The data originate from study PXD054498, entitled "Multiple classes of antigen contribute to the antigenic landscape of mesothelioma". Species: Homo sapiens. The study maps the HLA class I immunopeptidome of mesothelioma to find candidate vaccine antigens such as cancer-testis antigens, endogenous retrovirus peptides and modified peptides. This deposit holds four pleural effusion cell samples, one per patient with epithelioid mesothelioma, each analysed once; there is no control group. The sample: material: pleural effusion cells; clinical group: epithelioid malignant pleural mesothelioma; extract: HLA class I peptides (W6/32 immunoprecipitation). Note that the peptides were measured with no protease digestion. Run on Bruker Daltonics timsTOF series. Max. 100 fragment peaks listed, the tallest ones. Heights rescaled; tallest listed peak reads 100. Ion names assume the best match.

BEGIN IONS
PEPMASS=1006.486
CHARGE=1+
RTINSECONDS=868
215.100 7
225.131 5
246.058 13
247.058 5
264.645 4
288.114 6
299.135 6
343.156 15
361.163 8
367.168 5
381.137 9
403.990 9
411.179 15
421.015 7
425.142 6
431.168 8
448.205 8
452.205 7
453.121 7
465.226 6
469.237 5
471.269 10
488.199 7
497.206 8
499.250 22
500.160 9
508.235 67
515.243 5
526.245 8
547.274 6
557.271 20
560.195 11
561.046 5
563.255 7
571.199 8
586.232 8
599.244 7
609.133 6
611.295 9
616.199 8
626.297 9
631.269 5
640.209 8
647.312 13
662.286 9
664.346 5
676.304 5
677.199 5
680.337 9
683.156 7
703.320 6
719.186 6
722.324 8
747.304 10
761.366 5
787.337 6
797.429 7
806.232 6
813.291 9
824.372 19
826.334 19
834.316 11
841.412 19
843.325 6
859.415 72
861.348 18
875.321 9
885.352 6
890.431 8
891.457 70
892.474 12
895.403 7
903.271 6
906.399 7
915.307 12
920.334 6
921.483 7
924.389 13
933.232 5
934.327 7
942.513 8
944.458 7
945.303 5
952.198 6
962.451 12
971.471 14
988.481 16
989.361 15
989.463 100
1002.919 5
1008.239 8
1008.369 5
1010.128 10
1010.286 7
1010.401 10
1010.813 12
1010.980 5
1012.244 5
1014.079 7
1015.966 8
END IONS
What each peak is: b2 215.100, b3 343.156, y4 411.179, a4 471.269, b4 499.250, y5 508.235, y6-NH3 647.312, y6 664.346, b6-NH3 680.337, b8-NH3 824.372, b8 841.412, y8 891.457, y8 M+1 892.474, parent-H2O 988.481, parent-NH3 989.463
Call: DVQRPTGSF (0.99)
Mods: none
Calculated monoisotopic mass: 1005.4880 Da
Explained intensity: 35%
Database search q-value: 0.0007
Protein's organism: Homo sapiens
Precursor neutral mass: 1005.479 Da
Order taken from the database: T6-S8